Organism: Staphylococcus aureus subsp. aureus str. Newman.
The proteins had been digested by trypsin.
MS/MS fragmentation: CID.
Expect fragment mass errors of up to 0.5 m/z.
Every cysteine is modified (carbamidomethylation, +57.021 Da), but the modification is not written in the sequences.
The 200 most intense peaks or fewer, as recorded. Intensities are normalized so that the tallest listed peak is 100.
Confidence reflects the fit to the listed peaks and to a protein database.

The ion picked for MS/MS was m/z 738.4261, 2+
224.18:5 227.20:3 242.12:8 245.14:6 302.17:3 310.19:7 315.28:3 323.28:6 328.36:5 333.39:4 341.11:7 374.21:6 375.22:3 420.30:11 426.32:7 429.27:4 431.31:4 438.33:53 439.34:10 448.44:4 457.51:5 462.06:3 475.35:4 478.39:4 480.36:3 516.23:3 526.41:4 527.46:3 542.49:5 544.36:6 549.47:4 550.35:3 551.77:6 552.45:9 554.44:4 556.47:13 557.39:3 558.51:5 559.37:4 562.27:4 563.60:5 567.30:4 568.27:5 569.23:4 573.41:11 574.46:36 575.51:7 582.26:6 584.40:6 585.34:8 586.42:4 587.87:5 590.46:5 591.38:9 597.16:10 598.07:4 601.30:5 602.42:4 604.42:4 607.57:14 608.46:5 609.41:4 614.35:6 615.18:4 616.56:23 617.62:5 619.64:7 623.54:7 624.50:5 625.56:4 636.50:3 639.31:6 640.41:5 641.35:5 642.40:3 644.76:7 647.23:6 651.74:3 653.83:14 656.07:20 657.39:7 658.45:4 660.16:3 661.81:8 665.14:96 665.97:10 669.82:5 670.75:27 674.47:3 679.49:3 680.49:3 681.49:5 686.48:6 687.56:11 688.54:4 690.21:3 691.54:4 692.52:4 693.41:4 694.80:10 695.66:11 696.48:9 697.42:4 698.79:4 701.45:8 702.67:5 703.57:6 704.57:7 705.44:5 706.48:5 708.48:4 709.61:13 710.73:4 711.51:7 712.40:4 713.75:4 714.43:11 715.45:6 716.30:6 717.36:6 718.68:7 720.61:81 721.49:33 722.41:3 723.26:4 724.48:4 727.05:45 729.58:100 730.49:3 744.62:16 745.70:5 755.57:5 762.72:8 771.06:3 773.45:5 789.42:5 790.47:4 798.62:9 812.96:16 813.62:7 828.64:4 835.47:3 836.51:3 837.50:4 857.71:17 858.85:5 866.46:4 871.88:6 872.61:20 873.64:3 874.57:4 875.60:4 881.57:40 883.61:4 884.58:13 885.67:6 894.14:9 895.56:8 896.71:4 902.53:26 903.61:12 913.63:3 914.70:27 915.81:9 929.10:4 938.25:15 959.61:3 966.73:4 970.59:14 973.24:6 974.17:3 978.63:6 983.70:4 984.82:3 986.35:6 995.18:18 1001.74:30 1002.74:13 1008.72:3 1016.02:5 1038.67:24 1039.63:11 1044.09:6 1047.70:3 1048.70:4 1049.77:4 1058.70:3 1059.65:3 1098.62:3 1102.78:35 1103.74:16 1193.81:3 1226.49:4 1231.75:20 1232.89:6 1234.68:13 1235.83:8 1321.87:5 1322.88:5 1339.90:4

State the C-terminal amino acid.
Lysine (K).

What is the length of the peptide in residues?
Its length is 14 residues.

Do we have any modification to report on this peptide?
Reportable modification: yes; a heavy SILAC label on K10 and a heavy SILAC label on K14.

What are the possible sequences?
FPETSGIGIK(+8.01)PVSK(+8.01)
Posterior probability: 99%
Could also be: none

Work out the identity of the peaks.
y2 +SK(+8.01): 242.12
y4 +PV: 438.33
y5 +K(+8.01): 574.46
y6 +I: 687.56
y7 +G: 744.62
y8 +I: 857.71
y9 +G: 914.70
y10 +S: 1001.74
y11 +T: 1102.78
y12 +E: 1231.75
y12^2: 616.56
y13^2 +P: 665.14
b2 +FP: 245.14
b3 +E: 374.21
b4 +T: 475.35
b5 +S: 562.27
b8 +GIG: 789.42
b9 +I: 902.53
b10 +K(+8.01): 1038.67
b12 +PV: 1234.68
b13 +S: 1321.87
y3-H2O: 323.28
y5-H2O: 556.47
y10-H2O: 983.70
b2-H2O: 227.20
b5-H2O: 544.36
b7-H2O: 714.43
b9-H2O: 884.58
a6: 591.38
y4-H2O or y8-H2O^2: 420.30
prec-H2O^2: 729.58
y4 isotope: 439.34
y5 isotope: 575.51
y6 isotope: 688.54
b7-H2O isotope: 715.45
y7 isotope: 745.70
y8 isotope: 858.85
b9-H2O isotope: 885.67
b9 isotope: 903.61
y9 isotope: 915.81
y10-H2O isotope: 984.82
y10 isotope: 1002.74
b10 isotope: 1039.63
y11 isotope: 1103.74
y12 isotope: 1232.89
b12 isotope: 1235.83
b13 isotope: 1322.88